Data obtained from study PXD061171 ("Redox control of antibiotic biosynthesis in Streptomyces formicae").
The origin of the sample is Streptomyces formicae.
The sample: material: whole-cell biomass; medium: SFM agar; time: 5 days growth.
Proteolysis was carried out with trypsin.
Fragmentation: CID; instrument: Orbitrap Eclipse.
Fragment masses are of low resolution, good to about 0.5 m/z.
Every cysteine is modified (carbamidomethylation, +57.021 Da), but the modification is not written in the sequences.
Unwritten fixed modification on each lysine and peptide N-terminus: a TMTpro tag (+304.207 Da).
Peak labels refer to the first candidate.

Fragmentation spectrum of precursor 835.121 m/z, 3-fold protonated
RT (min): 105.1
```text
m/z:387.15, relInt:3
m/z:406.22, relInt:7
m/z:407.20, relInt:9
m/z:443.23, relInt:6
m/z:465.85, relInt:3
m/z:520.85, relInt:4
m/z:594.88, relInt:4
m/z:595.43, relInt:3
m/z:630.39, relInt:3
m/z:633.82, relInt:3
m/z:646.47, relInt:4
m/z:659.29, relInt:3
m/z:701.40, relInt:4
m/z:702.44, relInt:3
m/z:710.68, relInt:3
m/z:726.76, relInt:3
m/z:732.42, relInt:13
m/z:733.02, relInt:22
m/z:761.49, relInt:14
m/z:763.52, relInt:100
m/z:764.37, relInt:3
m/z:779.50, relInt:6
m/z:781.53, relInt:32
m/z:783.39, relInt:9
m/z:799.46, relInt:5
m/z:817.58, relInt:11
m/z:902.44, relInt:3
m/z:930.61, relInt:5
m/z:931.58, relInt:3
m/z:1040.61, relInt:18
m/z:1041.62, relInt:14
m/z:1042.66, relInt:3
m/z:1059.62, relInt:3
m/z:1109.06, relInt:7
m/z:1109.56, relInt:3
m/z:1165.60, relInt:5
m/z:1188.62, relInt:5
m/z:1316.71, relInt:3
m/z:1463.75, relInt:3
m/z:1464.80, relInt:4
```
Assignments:
1040.61	y9
732.42	b10²⁺
1188.62	b8
930.61	b6
646.47	b3
701.40	y6
520.85	y9²⁺
1059.62	b7
1463.75	b10
931.58	b6 iso1
1316.71	b9
630.39	y5
Leading candidate: DLLANVEEQFPEIADQVIR (confidence 90%)
Modified residues: only the fixed ones; Chemical formula: C105[13C]7H180N26[15N]2O36; Calculated monoisotopic mass: 2502.3291 Da; Intensity explained: 19%; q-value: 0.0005; From protein: Uncharacterized protein (KY5_0715, A0A291Q2H9); Precursor neutral mass: 2502.341 Da